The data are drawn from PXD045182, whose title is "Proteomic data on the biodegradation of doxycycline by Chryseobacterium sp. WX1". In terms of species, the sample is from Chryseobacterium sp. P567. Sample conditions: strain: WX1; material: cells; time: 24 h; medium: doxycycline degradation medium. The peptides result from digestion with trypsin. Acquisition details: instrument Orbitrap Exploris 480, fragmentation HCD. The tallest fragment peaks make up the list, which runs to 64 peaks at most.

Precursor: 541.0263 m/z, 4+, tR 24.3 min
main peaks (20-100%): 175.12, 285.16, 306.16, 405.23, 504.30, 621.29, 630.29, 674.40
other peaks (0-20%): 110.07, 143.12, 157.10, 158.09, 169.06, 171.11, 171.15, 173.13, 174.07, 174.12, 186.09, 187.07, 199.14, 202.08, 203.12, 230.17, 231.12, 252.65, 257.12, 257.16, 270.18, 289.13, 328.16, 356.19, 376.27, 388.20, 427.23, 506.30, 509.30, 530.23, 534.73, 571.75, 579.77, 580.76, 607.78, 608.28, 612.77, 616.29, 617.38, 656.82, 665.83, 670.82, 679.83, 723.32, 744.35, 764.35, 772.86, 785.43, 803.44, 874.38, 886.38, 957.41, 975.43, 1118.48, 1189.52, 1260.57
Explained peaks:
y1 +R: 175.12
y2 +M: 306.16
y3 +V: 405.23
y4 +V: 504.30
y4++: 252.65
y5 +I: 617.38
y6 +G: 674.40
y7 +E: 803.44
b2 +VG: 157.10
b3 +Q: 285.16
b4 +A: 356.19
b5 +A: 427.23
b11++: 579.77
b12++ +T: 630.29
b13++ +V: 679.83
b14++ +E: 744.35
b15++ +G: 772.86
y1-NH3: 158.09
y2-NH3: 289.13
y3-NH3: 388.20
y7-H2O: 785.43
b12-H2O++: 621.29
b13-H2O++: 670.82
b15-NH3++: 764.35
a3: 257.16
int. GI-CO: 143.12
int. EG-H2O: 169.06
int. GI: 171.11
int. VV-CO: 171.15
int. GQ: 186.09
int. EG: 187.07
int. VV: 199.14
int. VM-CO: 203.12
int. VM: 231.12
int. GQA: 257.12
int. GIV: 270.18
int. GQAA: 328.16
H immonium: 110.07
Best match: VGQAALNHHDDTVEGIVVMR - 0.99
Calculated mass: 2160.0746 Da; Bonds covered: 13 of 19; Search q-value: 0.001; From protein: Efflux RND transporter permease subunit (EU348_02275, A0A411DI43); Position in protein: 271-290; Measured neutral mass: 2160.076 Da; Order taken from the database: V1-G2, L6-D11